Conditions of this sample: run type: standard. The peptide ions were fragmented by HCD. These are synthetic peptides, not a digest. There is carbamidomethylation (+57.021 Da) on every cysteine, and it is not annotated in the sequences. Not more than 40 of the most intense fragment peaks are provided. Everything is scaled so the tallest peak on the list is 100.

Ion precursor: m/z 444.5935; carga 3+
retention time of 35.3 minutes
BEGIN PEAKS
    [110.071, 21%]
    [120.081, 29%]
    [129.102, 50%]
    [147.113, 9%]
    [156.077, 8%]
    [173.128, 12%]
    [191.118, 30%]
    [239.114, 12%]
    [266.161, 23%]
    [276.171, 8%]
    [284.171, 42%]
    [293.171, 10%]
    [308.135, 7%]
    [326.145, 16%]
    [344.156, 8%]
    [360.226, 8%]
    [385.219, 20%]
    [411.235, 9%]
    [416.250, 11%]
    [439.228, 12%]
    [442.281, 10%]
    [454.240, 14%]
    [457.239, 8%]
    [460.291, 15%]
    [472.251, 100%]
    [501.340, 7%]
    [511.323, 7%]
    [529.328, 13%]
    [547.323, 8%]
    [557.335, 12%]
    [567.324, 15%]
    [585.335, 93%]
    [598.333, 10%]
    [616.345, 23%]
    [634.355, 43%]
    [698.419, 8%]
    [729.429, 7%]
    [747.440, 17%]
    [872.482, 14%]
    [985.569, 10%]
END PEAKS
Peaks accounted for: 147.113 = y1, 284.171 = y2, 385.219 = y3, 472.251 = y4, 585.335 = y5, 293.171 = y5^2+, 698.419 = y6, 872.482 = y8, 985.569 = y9, 557.335 = y10^2+, 460.291 = b4, 547.323 = b5, 634.355 = b6, 747.440 = b7, 129.102 = y1-H2O, 266.161 = y2-H2O, 454.240 = y4-H2O, 567.324 = y5-H2O, 442.281 = b4-H2O, 616.345 = b6-H2O, 729.429 = b7-H2O, 191.118 = a2, 239.114 = int. TH, 276.171 = int. FK, 308.135 = int. STH-H2O, 326.145 = int. STH, 416.250 = int. KLSS, 439.228 = int. LSTH, 110.071 = immonium H, 120.081 = immonium F
First choice: AFKLSSILSTHK
Assignment confidence: high
Modifications: none
Molecular formula: C61H102N16O17
Calculated monoisotopic mass: 1330.7609 Da
Mass error: -1.7 ppm
Residues the ladder does not order: A1-F2